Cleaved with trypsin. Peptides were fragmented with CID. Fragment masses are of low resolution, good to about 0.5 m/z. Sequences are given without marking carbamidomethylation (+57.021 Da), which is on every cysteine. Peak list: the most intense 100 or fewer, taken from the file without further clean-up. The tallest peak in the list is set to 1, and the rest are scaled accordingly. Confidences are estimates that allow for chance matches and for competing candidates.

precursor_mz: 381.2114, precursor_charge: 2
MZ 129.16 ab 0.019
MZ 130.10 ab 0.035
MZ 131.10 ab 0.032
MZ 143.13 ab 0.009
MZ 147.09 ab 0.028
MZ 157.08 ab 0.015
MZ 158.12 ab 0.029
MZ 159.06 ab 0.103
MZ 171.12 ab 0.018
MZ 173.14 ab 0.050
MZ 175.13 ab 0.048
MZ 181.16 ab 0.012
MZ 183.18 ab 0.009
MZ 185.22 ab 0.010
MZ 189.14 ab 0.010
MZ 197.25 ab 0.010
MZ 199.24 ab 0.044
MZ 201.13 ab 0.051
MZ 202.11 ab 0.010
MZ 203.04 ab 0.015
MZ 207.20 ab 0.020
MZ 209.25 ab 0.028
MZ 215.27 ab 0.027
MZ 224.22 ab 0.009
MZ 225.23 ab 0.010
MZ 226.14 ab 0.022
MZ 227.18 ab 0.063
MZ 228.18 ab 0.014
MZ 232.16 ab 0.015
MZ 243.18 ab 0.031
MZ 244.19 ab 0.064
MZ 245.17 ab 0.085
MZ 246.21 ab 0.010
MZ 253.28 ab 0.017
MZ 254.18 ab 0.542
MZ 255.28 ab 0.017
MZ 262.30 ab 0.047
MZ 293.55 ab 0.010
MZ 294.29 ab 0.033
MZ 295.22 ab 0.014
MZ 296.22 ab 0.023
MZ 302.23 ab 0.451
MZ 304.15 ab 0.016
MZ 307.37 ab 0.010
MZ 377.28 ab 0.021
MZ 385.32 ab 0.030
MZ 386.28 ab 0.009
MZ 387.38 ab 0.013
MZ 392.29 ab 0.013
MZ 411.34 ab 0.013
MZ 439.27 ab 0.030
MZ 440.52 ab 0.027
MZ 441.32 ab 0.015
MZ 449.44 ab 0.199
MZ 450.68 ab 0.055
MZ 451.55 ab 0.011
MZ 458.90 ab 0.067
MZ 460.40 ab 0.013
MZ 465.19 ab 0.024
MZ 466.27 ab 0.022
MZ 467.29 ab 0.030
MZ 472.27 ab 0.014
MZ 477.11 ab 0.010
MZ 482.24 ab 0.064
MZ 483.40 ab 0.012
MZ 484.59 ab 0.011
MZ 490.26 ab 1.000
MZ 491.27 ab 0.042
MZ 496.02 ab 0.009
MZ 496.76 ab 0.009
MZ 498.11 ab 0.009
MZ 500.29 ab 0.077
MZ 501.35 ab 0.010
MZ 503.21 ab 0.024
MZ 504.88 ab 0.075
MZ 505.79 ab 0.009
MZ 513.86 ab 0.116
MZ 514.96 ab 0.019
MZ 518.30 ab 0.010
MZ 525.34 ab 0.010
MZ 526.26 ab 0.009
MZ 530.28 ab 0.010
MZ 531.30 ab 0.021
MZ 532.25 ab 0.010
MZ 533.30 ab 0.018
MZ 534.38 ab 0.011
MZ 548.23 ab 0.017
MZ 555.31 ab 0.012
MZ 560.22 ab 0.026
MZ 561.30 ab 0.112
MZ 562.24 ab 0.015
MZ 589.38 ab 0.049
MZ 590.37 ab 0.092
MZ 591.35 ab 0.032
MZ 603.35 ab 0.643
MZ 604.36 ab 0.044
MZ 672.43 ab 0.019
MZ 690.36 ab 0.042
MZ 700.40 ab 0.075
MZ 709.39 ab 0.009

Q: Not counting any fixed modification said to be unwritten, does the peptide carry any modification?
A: Modifications to report: none.

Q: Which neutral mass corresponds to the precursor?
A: 760.408 Da, obtained as 2 × (m/z − 1.00728).

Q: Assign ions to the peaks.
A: y1 +R (175.13); y2 +S (262.30); y3 +D (377.28); y4 +I (490.26); y5 +L (603.35); y5^2+ (302.23); y6 +S (690.36); b2 +AS (159.06); b4 +LI (385.32); b5 +D (500.29); y1-NH3 (158.12); y2-NH3 (245.17); b3-H2O (254.18); b5-H2O (482.24); b4 M+1 (386.28); b5-H2O M+1 (483.40); y4 M+1 (491.27); b5 M+1 (501.35); y5 M+1 (604.36)

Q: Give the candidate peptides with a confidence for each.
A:
1. ASLIDSR | 99%

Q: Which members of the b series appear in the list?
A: b2, b4 and b5.